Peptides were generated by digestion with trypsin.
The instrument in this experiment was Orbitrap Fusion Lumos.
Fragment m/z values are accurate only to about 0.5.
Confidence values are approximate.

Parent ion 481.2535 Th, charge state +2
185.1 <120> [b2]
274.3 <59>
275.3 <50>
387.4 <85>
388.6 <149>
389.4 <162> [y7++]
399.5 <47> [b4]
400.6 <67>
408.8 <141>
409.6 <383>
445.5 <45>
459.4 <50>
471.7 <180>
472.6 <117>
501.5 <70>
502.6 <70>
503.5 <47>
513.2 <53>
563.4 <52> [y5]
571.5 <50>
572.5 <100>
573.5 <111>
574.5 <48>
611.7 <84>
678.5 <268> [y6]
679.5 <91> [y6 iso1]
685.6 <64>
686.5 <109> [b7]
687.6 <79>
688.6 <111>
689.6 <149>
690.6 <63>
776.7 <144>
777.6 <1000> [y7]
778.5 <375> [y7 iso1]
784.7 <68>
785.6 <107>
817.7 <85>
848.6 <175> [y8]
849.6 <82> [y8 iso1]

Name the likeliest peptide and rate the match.
IAVDMVGEK (0.95)

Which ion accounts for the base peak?
m/z: 777.6 | Ion: y7 | Description: the last 7 residues (VDMVGEK), charge 1+

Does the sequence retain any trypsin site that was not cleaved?
No missed sites.

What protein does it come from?
Pyruvate, phosphate dikinase (SELMODRAFT_230748, D8R4T7), residues 371 to 379; it is shared, with other genes numbering 1.